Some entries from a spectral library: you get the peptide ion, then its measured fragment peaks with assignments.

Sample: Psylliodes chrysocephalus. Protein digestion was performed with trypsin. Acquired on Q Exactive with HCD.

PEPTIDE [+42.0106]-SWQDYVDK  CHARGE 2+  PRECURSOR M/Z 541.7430
953.430	35 y7
856.378	23
841.487	176
839.355	30
767.356	205 y6
750.332	294 y6-NH3
749.349	45 y6-H2O
744.436	155
687.416	43
639.298	270 y5
613.304	23
571.271	66
559.215	26 b4
525.270	23
524.274	120 y4
516.258	24
477.224	41 y7++
468.709	125 y7-NH3++
460.195	188
430.171	53 int(WQD)
429.196	31
421.248	298
419.690	23
413.145	42
412.243	41
407.157	58 int(QDY)
375.177	27 y6-H2O++
361.208	117 y3
319.160	54
315.144	98 int(WQ)
298.118	249 b2-H2O
280.108	70
279.097	63 int(DY)
270.124	33
262.140	295 y2
251.103	28 int(DY-CO)
244.129	35 y2-H2O
244.093	59 int(QD)
243.134	23
227.175	39
226.118	28
204.134	23
204.113	58
199.181	135
187.087	154
185.165	36
175.119	28
170.060	340
159.092	999 immonium W
155.081	50
147.113	181 y1
136.076	65 immonium Y
132.081	85
130.086	70 y1-NH3
130.065	99
130.050	61 b1
129.102	93 y1-H2O
120.081	45
115.087	24
102.055	50 a1
101.071	36 immonium Q
86.097	267
84.081	54 immonium K-NH3
84.045	22 immonium Q-NH3
Assignment confidence: 0.99

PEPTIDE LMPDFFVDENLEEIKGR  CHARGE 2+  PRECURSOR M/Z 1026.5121
1808.876	130
1807.895	158 y15
1710.829	46 y14
1596.791	45
1595.810	73 y13
1448.735	216 y12
1367.719	318
1335.576	22
1301.671	306 y11
1206.604	23
1202.601	422 y10
1185.572	39 y10-NH3
1107.567	54
1087.575	184 y9
1070.545	26 y9-NH3
969.967	68 y16++
961.482	24
958.531	101 y8
904.447	999 y15++
895.440	74 y15-H2O++
879.458	26
878.466	45
855.922	37 y14++
850.381	25
844.496	48 y7
798.406	151 y13++
751.341	33 b6
749.423	46
731.406	79 y6
724.872	31 y12++
721.318	85 int(PDFFVD)
719.368	24
684.369	36
675.355	49
636.336	66
620.309	40
619.308	38
606.293	94 int(PDFFV)
604.280	25 b5
602.369	78 y5
578.299	56
528.280	25
507.223	174 int(PDFF)
489.267	25
479.228	110
473.319	73 y4
473.240	34
472.245	26
374.240	27
360.234	125 y3
360.155	271 int(PDF)
332.160	36
295.145	41 int(FF)
261.159	62
245.131	62 b2
235.122	32
233.165	91
232.140	161 y2
230.113	43
217.137	183 a2
213.087	197 int(PD)
185.091	31 int(PD-CO)
175.119	33 y1
169.133	149
Assignment confidence: 0.99

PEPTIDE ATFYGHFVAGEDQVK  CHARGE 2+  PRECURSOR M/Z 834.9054
1566.102	265
1522.682	103 b14
1466.625	507
1460.753	269
1424.623	273
1423.604	272 b13
1349.650	249 y12
1295.561	319 b12
1186.582	755 y11
1180.527	143 b11
1129.554	339 y10
1051.500	331 b10
1029.497	824
994.472	389 b9
992.509	969 y9
923.439	604 b8
846.426	149
845.437	968 y8
825.898	414 prec-H2O++
824.369	550 b7
817.398	104
799.388	239 y14++
796.377	148 a7
749.360	384 y13++ 13C
748.860	376 y13++
747.357	263
746.366	868 y7
730.881	463
677.302	545 b6
675.328	999 y6
656.799	125
649.307	540 a6
648.288	96 b12++
641.290	619
619.310	684
618.312	96 y5
593.796	324 y11++
574.297	268
565.282	642 y10++
489.266	326 y4
455.230	116
374.239	134 y3
373.135	93 int(EDQ)
360.120	107
358.152	106 int(YGH)
357.213	273 y3-NH3
356.228	111 y3-H2O
342.158	100 int(GHF)
320.159	109 b3
305.108	257
302.150	993 b3-H2O
246.181	506 y2
244.094	137 int(DQ)
209.103	616
204.086	105
195.089	145 int(GH)
192.076	136
181.109	100
175.119	223
173.093	134 b2
147.113	783 y1
130.087	486 y1-NH3
129.102	579 y1-H2O
120.081	834 immonium F
Assignment confidence: 0.99

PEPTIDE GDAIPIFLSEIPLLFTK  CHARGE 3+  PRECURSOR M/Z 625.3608
1307.768	157 y11
1161.683	58
1160.697	81 y10
1047.607	249 y9
960.572	66 y8
930.452	18
831.532	114 y7
827.468	17 b8
800.459	93
759.446	52 y13++
718.450	999 y6
714.381	62 b7
700.439	57 y6-H2O
687.370	159 int(PIFLSE)
669.362	114
659.376	16
653.392	17
621.402	66 y5
601.299	40
590.330	19
572.334	39 y10-NH3++
567.312	16 b6
558.329	55 int(PIFLS)
556.277	58
554.331	33
540.311	51
508.313	143 y4
477.233	18 int(FLSE)
471.296	240 int(IPIF)
459.217	26
454.230	18 b5
443.302	145
409.208	40
395.228	214 y3
359.728	304 y6++
358.213	380 int(PIF)
357.176	151 b4
341.146	16
330.173	40
329.181	245 a4
324.228	158 int(IPI)
312.153	66
311.171	194
305.120	37
263.102	17
261.160	81 int(IF)
248.160	107 y2
244.093	757 b3
235.107	16
233.166	88 int(IF-CO)
226.083	36 b3-H2O
217.081	52 int(SE)
216.098	74 a3
211.144	490 int(IP)
199.071	29 int(SE-H2O)
198.087	60
185.129	15 int(AI)
183.149	578 int(IP-CO)
173.056	118 b2
157.134	83 int(AI-CO)
147.113	59 y1
145.061	43 a2
130.086	40 y1-NH3
129.102	51 y1-H2O
Assignment confidence: 0.99

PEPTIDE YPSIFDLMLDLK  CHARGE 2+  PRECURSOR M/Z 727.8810
1291.698	165 y11
1282.697	142
1194.644	761 y10
1107.613	327 y9
1098.615	714
1052.606	197
1032.507	114
1001.559	90
994.528	999 y8
847.459	367 y7
801.447	182
773.451	561
772.431	84
732.435	258 y6
671.358	114
653.358	118
646.351	758 y11++
619.349	207 y5
563.316	127
560.273	129 int(PSIFD)
558.283	98
549.814	142
540.264	104
488.309	244 y4
473.242	79 int(DLML)
457.230	105
443.229	168 b4-H2O
433.245	147
415.234	83
387.229	117
385.169	98
376.185	91 int(IFD)
375.223	274 y3
364.718	97
360.159	138 int(DLM)
348.155	367 b3
344.145	182
330.144	330 b3-H2O
298.176	215 int(PSI)
280.165	376 int(PSI-H2O)
261.124	416 b2
260.197	791 y2
233.128	659 a2
229.118	124 int(DL)
228.134	96
227.175	110
215.139	420
212.103	180
201.123	171 int(SI)
199.180	117
187.144	708
185.092	545 int(PS)
183.150	91
175.120	120
173.128	200 int(SI-CO)
167.081	264 int(PS-H2O)
157.097	285 int(PS-CO)
147.113	365 y1
136.076	962 immonium Y
132.102	83
130.087	155 y1-NH3
129.102	286 y1-H2O
120.081	318 immonium F
101.071	104
Assignment confidence: 0.99